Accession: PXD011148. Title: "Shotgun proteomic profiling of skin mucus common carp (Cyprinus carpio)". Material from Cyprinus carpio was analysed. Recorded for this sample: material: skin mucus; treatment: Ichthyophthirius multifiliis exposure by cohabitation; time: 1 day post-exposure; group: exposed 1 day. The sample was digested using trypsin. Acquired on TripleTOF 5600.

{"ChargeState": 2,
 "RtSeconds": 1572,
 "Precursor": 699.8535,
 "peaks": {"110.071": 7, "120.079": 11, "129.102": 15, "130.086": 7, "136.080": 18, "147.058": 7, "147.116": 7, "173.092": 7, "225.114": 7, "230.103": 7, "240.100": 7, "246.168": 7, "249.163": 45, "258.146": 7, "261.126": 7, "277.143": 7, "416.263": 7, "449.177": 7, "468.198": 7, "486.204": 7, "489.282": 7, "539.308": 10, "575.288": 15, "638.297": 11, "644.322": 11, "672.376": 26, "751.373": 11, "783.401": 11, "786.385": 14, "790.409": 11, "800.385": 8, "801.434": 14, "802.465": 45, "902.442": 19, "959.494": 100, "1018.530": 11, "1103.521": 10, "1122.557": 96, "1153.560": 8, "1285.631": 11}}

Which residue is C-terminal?
R, arginine.

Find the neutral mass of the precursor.
Neutral mass = 2 × (m/z − 1.00728) = 1397.692 Da.

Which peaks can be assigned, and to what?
{"y4": 416.263, "y6 +QQ": 672.376, "y7 +E": 801.434, "y9 +GT": 959.494, "y10 +Y": 1122.557, "y11 +Y": 1285.631, "b10": 1153.560, "a2": 249.163}

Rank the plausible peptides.
IYYGTEQQIGAR
P(correct): 99%

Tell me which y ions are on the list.
y4, y6, y7, y9, y10 and y11.